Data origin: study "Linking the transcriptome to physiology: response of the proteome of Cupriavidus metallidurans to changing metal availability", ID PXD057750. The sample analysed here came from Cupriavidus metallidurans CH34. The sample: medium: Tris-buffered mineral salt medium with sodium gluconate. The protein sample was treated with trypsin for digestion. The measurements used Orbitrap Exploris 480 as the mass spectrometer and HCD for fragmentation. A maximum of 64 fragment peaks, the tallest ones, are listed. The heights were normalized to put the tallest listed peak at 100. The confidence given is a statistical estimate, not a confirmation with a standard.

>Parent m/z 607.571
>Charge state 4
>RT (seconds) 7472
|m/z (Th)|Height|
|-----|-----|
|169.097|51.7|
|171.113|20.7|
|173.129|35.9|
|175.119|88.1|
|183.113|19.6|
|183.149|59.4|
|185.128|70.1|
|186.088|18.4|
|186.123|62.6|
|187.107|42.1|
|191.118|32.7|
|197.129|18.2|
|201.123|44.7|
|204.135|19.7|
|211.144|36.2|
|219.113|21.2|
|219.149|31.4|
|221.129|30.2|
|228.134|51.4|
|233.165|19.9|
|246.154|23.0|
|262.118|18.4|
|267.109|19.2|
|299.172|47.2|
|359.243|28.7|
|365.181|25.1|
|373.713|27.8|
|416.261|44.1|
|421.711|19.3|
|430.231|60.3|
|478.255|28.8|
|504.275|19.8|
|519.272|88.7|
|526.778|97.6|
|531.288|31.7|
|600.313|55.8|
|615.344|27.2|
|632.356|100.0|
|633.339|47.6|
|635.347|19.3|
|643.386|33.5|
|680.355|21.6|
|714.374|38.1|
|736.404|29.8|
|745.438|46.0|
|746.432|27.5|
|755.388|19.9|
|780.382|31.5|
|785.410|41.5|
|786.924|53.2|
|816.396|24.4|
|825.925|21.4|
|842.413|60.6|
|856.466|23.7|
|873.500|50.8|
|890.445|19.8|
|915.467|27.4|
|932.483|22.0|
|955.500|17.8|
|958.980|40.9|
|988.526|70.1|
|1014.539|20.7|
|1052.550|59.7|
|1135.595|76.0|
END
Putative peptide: LALNVHESGWK(+57.02)FDQILC(+57.02)LAR 0.70
Assigned peaks: y1 = 175.119; b2 = 185.128; y2 = 246.154; internal ALN = 299.172; y3 = 359.243; y4 = 519.272; y5 = 632.356; y6 = 745.438; y13++ = 825.925; y7-NH3 = 856.466; y7 = 873.500; y14++ = 890.445; y15++ = 958.980; y8 = 988.526; y9 = 1135.595